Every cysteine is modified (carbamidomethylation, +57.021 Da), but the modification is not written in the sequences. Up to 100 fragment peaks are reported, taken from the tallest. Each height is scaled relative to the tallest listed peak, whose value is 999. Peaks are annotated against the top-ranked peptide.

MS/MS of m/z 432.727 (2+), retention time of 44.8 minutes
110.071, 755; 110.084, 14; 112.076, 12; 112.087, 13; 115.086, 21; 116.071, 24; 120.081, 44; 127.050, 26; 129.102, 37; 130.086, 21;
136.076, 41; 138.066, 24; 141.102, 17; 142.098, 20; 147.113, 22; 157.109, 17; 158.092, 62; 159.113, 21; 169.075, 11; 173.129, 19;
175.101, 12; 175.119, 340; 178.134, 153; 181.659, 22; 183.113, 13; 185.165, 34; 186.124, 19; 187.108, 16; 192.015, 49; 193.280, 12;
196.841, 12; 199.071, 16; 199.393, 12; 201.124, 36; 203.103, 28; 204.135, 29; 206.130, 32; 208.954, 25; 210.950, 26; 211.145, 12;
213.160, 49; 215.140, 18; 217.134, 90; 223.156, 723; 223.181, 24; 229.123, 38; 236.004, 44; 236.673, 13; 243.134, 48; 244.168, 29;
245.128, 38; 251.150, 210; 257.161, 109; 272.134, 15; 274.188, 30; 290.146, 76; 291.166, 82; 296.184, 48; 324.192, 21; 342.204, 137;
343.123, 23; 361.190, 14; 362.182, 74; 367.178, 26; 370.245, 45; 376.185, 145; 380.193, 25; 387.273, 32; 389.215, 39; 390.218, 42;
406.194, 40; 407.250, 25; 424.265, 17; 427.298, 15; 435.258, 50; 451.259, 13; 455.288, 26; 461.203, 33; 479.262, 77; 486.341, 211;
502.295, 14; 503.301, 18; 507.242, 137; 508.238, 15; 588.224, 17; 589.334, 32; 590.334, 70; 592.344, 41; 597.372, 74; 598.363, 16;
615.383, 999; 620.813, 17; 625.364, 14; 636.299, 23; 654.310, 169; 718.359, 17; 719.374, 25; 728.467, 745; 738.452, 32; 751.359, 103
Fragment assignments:
  147.113 y1 +K
  204.135 y2 +G
  291.166 y3 +S
  406.194 y4 +D
  507.242 y5 +T
  654.310 y6 +F
  751.359 y7 +P
  376.185 y7(2+)
  211.145 b2 +IP
  129.102 y1-18
  130.086 y1-17
  186.124 y2-18
  187.108 y2-17
  636.299 y6-18
  367.178 y7-18(2+)
  120.081 Imm-F
Proposed sequence: IPFTDSGK (90%)
Molecular formula: C39H61N9O13
Calculated monoisotopic mass: 863.4389 Da
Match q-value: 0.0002
Protein: Phenyloxazoline synthase MbtB (mbtB, P9WQ63)
Position in protein: 1024-1031
Neutral mass: 863.439 Da
Probable co-eluting peptide: HIEVIVR, charge 2, m/z 433.27; its peaks: y1 175.119, b2 251.150, y2 274.188, b3 380.193, y3 387.273, b4 479.262, y4 486.341, b5 592.344, y5 615.383, y6 728.467

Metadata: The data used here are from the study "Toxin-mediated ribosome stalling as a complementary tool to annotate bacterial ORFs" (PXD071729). The sample was taken from Mycobacterium tuberculosis H37Rv. Protease: trypsin. Mass spectrometer: Orbitrap Eclipse.